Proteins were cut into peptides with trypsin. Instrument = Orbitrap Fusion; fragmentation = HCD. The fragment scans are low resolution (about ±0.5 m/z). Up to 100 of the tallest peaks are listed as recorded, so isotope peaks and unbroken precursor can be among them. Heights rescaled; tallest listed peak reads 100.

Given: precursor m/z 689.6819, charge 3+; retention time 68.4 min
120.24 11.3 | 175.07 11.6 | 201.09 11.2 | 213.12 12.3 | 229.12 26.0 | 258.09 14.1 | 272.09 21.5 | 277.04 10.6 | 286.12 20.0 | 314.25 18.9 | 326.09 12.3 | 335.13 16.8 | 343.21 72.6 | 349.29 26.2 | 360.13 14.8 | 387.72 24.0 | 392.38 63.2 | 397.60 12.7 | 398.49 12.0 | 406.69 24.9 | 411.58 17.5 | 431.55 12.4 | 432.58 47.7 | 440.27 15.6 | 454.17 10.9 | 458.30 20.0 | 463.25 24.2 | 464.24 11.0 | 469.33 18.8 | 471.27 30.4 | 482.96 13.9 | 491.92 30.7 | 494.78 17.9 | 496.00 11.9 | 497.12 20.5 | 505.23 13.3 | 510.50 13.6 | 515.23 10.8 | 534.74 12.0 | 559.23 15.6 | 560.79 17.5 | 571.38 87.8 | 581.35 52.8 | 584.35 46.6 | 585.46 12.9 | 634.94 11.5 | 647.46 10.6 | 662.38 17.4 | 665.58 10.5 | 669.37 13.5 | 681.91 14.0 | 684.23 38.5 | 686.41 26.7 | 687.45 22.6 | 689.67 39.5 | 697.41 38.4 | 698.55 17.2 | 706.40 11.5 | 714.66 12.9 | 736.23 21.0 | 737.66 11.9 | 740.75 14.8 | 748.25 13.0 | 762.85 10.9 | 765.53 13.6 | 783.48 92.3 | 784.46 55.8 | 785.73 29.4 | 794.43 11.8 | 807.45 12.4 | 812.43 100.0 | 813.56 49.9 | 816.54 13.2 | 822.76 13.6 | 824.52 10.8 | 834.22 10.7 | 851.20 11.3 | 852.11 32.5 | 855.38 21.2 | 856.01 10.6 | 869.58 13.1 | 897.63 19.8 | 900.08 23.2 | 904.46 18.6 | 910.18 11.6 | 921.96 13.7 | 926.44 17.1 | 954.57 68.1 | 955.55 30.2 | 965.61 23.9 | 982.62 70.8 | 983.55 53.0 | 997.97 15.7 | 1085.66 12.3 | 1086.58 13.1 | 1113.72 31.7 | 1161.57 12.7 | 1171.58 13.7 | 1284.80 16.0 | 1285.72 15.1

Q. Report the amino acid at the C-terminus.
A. Arginine, written R.

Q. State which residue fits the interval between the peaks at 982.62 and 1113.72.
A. Gap: 131.10 | Match: methionine (M) | Residue mass: 131.04

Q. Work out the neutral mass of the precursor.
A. Take the m/z, subtract 1.00728, multiply what remains by 3, and you get 2066.024 Da.

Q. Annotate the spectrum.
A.
175.07 → y1
272.09 → y2
343.21 → y3
458.30 → y4
571.38 → y5
686.41 → y6
783.48 → y7
392.38 → y7^2+
954.57 → y9
1085.66 → y10
471.27 → b5
584.35 → b6
697.41 → b7
349.29 → b7^2+
812.43 → b8
982.62 → b10
491.92 → b10^2+
1113.72 → b11
440.27 → y4-H2O
794.43 → b8-H2O
482.96 → b10-H2O^2+
897.63 → y8 or a9
585.46 → b6 M+1
698.55 → b7 M+1
784.46 → y7 M+1
813.56 → b8 M+1
955.55 → y9 M+1
983.55 → b10 M+1

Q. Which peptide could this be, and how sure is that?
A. {"ARGADIIDLGMGNPDLDAPR": "very strong"}